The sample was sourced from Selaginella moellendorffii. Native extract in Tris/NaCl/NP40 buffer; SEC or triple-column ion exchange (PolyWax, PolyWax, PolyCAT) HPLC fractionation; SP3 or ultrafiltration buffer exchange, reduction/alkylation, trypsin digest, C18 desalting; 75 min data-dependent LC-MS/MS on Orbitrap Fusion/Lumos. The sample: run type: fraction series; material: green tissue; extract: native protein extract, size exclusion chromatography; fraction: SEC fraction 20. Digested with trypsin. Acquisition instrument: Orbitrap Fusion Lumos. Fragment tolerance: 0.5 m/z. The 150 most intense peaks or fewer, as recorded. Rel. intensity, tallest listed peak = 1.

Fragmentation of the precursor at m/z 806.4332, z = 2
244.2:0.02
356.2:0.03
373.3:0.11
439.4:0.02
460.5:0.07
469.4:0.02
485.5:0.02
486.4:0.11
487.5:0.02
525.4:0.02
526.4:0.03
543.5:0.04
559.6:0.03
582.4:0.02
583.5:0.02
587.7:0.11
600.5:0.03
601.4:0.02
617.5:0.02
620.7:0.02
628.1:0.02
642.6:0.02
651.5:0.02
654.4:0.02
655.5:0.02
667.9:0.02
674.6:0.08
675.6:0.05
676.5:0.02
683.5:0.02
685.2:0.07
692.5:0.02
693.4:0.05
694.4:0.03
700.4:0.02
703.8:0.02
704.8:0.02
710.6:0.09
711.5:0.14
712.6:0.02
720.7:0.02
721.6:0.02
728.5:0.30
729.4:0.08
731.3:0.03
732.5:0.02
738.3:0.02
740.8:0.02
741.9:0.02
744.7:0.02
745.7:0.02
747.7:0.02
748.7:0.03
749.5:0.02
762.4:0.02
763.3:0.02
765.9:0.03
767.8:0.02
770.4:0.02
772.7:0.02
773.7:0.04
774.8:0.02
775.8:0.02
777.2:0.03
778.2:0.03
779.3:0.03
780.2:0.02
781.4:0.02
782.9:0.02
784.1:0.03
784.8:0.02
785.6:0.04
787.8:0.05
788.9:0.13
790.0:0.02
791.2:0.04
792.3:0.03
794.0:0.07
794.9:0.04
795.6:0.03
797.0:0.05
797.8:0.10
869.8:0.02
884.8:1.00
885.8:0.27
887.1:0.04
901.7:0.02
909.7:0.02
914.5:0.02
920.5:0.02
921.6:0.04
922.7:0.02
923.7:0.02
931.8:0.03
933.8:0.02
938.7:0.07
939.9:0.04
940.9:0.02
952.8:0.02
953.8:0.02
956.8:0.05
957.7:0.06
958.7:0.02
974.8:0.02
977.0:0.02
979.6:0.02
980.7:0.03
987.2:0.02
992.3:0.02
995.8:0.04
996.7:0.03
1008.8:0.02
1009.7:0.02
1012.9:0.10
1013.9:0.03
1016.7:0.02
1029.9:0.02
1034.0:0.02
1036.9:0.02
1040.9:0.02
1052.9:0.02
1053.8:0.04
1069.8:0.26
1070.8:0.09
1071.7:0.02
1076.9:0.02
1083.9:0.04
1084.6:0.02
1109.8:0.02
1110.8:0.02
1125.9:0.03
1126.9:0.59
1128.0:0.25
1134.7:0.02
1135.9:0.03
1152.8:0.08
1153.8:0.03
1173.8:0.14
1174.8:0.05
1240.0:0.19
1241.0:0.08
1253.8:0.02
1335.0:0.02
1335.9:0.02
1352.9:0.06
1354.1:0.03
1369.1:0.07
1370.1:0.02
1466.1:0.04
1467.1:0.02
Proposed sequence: NEELGGQPIDVTVLK
Estimated confidence: firm
Elemental formula: C70H118N18O25 | Theoretical neutral mass: 1610.8516 Da | Precursor mass error: +0.2 ppm | Matched intensity: 61% | Protein's organism: Selaginella moellendorffii
Assigned peaks:
356.2	b3-17
373.3	b3
460.5	y4
486.4	b4
487.5	b4 M+1
526.4	b5-17
543.5	b5
559.6	y5
583.5	b6-17
600.5	b6
674.6	y6
710.6	b7-18
711.5	b7-17
712.6	b7-17 M+1
728.5	b7
729.4	b7 M+1
797.8	parent-18(2+)
884.8	y8
885.8	y8 M+1
921.6	b9-17
922.7	b9-17 M+1
938.7	b9
939.9	b9 M+1
995.8	y9-17
1012.9	y9
1013.9	y9 M+1
1053.8	b10
1069.8	y10
1070.8	y10 M+1
1109.8	y11-17
1110.8	y11-17 M+1
1126.9	y11
1128.0	y11 M+1
1134.7	b11-18
1152.8	b11
1153.8	b11 M+1
1240.0	y12
1241.0	y12 M+1
1253.8	b12
1352.9	b13
1354.1	b13 M+1
1466.1	b14
1467.1	b14 M+1